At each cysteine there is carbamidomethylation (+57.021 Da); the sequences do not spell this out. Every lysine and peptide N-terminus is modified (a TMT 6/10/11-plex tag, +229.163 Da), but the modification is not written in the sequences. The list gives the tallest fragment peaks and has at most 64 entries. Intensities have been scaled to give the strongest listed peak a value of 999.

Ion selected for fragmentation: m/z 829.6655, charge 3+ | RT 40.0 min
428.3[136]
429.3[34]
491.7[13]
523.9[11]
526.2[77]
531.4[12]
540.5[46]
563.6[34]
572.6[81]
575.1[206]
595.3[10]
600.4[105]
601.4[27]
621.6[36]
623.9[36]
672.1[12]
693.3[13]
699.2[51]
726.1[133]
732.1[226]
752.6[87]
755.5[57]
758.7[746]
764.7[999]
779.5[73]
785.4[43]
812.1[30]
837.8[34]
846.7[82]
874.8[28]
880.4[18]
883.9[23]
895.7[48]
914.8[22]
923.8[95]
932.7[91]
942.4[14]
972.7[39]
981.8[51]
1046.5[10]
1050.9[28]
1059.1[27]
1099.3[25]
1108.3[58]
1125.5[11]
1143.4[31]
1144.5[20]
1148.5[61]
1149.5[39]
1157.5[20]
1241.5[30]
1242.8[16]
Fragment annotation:
428.3,y4
779.5,y7
1241.5,y11
621.6,y11++
895.7,y15++
942.4,b6
1046.5,y10-H3PO4
1143.4,y11-H3PO4
600.4,b4-H3PO4
1148.5,b8-H3PO4
575.1,b8-H3PO4++
755.5,b11-H3PO4++
1108.3,b18-H3PO4++
572.6,y10++ or y11-H3PO4++
764.7,y13-H2O++ or y13-NH3++
846.7,y14++ or y15-H3PO4++
429.3,y4 13C
601.4,b4-H3PO4 13C
1149.5,b8-H3PO4 13C
Likeliest peptide: AMVS(+79.97)PFHS(+79.97)PPS(+79.97)TPSS(+79.97)PGVR
ID confidence: tentative, 60%
Lower-ranked matches: AMVS(+79.97)PFHS(+79.97)PPST(+79.97)PSS(+79.97)PGVR - doubtful, 25%; AMVS(+79.97)PFHS(+79.97)PPS(+79.97)T(+79.97)PSSPGVR - doubtful, 10%
The doubt is over which residue is modified.
From protein: CapZ-interacting protein (RCSD1, Q6JBY9)
Residues: 113-131
Organism: Homo sapiens
Observed mass: 2485.975 Da

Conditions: The analysed material came from Homo sapiens. Conditions of this sample: strain: ALL-5 primary acute lymphoblastic leukemia cells; material: cells (G1 phase, elutriated); health: acute lymphoblastic leukemia; medium: Iscove's Modified Dulbecco's Medium with supplements; extract: phosphopeptide enriched (TiO2 and Fe-NTA). Proteolytic enzyme: trypsin. The mass spectrometer was Orbitrap Fusion Lumos. Fragments were measured at unit resolution, so match them within 0.5 m/z.